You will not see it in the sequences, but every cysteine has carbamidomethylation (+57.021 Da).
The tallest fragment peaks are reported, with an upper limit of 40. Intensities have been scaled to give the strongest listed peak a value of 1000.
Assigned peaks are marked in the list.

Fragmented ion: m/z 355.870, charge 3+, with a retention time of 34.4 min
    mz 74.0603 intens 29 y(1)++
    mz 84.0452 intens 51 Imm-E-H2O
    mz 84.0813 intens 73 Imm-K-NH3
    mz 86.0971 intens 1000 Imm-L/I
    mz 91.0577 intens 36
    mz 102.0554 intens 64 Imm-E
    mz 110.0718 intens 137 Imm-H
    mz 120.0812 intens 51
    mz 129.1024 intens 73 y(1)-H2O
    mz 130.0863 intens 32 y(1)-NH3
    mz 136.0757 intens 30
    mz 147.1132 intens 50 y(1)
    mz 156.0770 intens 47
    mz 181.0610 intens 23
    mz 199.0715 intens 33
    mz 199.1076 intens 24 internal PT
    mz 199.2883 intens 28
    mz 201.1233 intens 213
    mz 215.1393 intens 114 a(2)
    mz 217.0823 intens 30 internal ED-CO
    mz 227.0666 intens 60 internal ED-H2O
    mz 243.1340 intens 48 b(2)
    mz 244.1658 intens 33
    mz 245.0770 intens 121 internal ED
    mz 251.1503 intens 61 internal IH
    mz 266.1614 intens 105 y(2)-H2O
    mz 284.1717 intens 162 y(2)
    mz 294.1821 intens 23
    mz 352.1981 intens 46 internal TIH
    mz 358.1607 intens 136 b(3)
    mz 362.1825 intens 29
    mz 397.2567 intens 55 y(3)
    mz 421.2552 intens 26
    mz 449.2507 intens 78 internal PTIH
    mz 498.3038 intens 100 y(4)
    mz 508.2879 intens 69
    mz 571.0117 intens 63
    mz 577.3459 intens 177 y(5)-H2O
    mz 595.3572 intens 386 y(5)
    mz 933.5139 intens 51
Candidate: LEDLPTIHK 99%
PTMs: none
Calculated mass: 1064.5866 Da
Intensity explained: 81%
Cleavages seen: 7 of 8
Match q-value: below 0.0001
From protein: Nicotinate phosphoribosyltransferase (pncB, A0A0B7H075)
Location: 422-430
Order taken from the database: L1-E2

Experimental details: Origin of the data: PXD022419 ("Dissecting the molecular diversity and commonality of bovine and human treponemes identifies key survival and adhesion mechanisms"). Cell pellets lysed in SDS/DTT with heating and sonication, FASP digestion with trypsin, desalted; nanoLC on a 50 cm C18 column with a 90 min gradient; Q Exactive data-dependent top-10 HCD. Conditions of this sample: organism: Treponema phagedenis; material: cell pellet. The proteins underwent trypsin digestion. The instrument was Q Exactive.